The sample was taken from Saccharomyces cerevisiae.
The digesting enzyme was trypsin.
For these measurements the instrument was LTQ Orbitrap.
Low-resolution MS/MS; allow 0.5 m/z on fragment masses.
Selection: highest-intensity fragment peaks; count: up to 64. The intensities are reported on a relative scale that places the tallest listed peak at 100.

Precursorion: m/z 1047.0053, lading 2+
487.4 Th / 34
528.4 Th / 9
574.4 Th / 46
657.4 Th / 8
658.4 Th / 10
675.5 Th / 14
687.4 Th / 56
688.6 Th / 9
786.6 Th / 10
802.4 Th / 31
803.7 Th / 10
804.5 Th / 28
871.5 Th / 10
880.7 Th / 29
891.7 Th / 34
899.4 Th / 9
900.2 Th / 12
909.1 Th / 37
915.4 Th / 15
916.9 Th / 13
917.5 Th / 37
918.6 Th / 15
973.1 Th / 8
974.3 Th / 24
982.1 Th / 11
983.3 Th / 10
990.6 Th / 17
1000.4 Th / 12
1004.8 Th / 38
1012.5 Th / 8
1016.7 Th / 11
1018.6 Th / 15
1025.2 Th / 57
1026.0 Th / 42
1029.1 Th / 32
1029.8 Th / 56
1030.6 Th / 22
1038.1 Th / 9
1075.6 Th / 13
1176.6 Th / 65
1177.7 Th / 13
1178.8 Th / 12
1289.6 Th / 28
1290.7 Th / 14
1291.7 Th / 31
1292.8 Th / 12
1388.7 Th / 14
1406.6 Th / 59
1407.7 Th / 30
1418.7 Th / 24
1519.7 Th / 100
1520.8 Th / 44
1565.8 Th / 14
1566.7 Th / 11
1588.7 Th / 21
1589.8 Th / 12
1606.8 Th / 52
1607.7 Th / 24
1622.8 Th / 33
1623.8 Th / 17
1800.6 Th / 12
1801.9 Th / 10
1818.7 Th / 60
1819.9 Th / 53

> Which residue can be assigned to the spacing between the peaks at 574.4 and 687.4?
The spacing of 113.0 matches leucine or isoleucine (L/I), whose residue mass is 113.1.

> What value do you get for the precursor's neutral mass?
Using (m/z − 1.00728) × 2, the mass is 2091.996 Da.

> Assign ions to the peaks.
487.4 y4; 574.4 y5 +S; 687.4 y6 +I; 802.4 y7 +D; 915.4 y8 +L; 1075.6 y9 +C[+57.0215]; 1176.6 y10 +T; 1289.6 y11 +I; 1418.7 y12 +E; 1565.8 y13 +F; 1622.8 y14 +G; 880.7 y15^2+ +H; 909.1 y16^2+ +G; 990.6 y17^2+ +Y; 528.4 b5; 675.5 b6 +F; 804.5 b7 +E; 917.5 b8 +I; 1018.6 b9 +T; 1291.7 b11 +C[+57.0215]L; 1406.6 b12 +D; 1519.7 b13 +I; 1606.8 b14 +S; 1818.7 b16 +PD; 974.3 b17^2+ +Q; 657.4 b6-H2O; 786.6 b7-H2O; 899.4 b8-H2O; 1000.4 b9-H2O; 1388.7 b12-H2O; 1588.7 b14-H2O; 1038.1 p-H2O^2+; 918.6 b8 isotope; 1177.7 y10 isotope; 1290.7 y11 isotope; 1292.8 b11 isotope; 1407.7 b12 isotope; 1520.8 b13 isotope; 1566.7 y13 isotope; 1589.8 b14-H2O isotope; 1607.7 b14 isotope; 1623.8 y14 isotope

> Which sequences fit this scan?
LYGHGFEITC[+57.0215]LDISPDQK
Match probability: 99%

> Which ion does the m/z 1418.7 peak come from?
m/z 1418.7 is labelled y12, which refers to the last 12 residues (EITCLDISPDQK), charge 1+.

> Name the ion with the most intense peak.
Peak at m/z 1519.7, assigned b13: the first 13 residues (LYGHGFEITCLDI), charge 1+.